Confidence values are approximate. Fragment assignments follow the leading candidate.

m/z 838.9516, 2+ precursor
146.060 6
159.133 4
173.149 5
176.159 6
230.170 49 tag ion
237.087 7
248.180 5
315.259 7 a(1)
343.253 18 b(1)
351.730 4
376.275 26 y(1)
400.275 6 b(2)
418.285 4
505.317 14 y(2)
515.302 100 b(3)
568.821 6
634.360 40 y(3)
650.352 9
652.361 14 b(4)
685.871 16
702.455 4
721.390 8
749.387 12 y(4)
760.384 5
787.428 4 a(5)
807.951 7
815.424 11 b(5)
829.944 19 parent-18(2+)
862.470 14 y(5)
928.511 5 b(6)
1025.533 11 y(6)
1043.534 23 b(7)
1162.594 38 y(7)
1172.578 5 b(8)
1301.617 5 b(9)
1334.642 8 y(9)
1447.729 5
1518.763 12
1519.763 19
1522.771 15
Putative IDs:
* (tmt)-LGDHYLDEEK(tmt)	99%
Mods: a TMT 6/10/11-plex tag on the N-terminus and a TMT 6/10/11-plex tag on K10 | Backbone bonds with an ion: 9 of 9 | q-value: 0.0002 | Order not fixed by the main ion series: none

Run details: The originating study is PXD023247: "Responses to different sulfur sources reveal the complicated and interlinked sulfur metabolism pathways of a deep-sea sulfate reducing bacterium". Sample origin: Oceanidesulfovibrio marinus. Cells lysed by sonication in 8 M urea; reduced, alkylated, trypsin digested; TMT labelled, pooled; high-pH reverse-phase fractionation; nanoLC-MS/MS on Q Exactive Plus, NSI positive mode, data-dependent acquisition. The sample: run type: fraction series; strain: CS1; material: cells. The protein sample was treated with trypsin for digestion. These are HCD spectra acquired on Q Exactive Plus.